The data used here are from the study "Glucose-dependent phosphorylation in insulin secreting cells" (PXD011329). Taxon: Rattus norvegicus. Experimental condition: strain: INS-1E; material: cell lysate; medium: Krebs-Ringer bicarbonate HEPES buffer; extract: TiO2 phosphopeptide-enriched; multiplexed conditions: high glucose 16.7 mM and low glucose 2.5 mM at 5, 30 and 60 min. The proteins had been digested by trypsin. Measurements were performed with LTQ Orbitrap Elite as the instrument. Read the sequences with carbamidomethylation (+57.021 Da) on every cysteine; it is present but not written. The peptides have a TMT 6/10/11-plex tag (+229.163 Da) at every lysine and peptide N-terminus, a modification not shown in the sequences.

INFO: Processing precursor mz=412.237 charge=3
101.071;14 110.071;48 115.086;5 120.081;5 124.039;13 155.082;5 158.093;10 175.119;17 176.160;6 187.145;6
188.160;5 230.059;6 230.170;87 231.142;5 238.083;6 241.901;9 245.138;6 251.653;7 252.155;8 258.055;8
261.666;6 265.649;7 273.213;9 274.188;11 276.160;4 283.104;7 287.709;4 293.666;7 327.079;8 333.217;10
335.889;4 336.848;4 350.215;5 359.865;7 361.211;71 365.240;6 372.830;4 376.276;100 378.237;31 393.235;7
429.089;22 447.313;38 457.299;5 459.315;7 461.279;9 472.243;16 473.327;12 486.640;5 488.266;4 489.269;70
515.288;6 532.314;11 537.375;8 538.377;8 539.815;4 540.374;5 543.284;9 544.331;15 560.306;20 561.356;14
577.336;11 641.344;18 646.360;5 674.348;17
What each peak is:
y1 +K: 376.28
y2 +A: 447.31
y3 +N: 561.36
b1 +M: 361.21
b2 +Q: 489.27
b3 +A: 560.31
b4 +N: 674.35
y3-NH3: 544.33
b2-NH3: 472.24
b3-NH3: 543.28
a1: 333.22
a2: 461.28
a3: 532.31
Imm-Q: 101.07
whole tag: 230.17
Putative IDs:
1) MQANNAK (high)
Mods: only the fixed ones; Molecular formula: C46[13C]8H93N13[15N]2O15S; Intensity explained: 54%